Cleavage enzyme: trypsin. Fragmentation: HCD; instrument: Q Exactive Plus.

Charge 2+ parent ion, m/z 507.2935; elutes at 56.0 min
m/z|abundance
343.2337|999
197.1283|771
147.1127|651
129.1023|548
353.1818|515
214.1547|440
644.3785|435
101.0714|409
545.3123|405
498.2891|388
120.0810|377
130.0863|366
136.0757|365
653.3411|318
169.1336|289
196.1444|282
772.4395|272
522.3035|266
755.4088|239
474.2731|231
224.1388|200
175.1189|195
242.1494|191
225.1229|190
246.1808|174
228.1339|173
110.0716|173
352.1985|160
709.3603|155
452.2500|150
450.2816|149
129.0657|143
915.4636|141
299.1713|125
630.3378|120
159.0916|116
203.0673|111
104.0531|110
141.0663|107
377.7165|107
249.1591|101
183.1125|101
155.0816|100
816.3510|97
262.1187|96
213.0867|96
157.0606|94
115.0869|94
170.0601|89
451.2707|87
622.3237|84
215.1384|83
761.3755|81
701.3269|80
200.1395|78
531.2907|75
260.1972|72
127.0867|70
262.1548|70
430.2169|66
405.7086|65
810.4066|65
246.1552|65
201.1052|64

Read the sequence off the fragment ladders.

In neutral form, the 2+ precursor at m/z 507.2935 has a mass of 1012.572 Da.

From a start of water plus a proton (19.018), the y ions read from the C-terminal end:
y1 147.1127: +128.0949 = K
y2 246.1808: +99.0681 = V
y3 343.2337: +97.0529 = P
y4 474.2731: +131.0394 = M
y5 545.3123: +71.0392 = A
y6 644.3785: +99.0662 = V
y7 772.4395: +128.0610 = Q
Last y -> MH+ (whole peptide): 241.14 = a gap, perhaps L/I + Q

Together the steps give [241.14]QVAMPVK, with each open stretch written as its mass.

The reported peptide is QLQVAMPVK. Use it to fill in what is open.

- QL: calculated 241.143, observed 241.14
The whole peptide comes to 1012.574 Da, against 1012.572 measured.

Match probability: 0.99
Peak identities:
a_1 101.07
M immonium 104.05
y_1-H2O 129.10
y_1-NH3 130.09
y_1 147.11
int. PV-CO 169.13
int. PV 197.13
int. QV-CO 200.14
a_2 214.15
b_2-H2O 224.14
b_2-NH3 225.12
int. QV 228.13
b_2 242.15
y_2 246.18
int. QVA 299.17
y_3 343.23
b_3-H2O 352.20
b_3-NH3 353.18
b_4-H2O 451.27
b_4-NH3 452.25
y_4 474.27
p-H2O²⁺ 498.29
b_5-H2O 522.30
y_5 545.31
y_6 644.38
b_6-H2O 653.34
y_7-NH3 755.41
y_7 772.44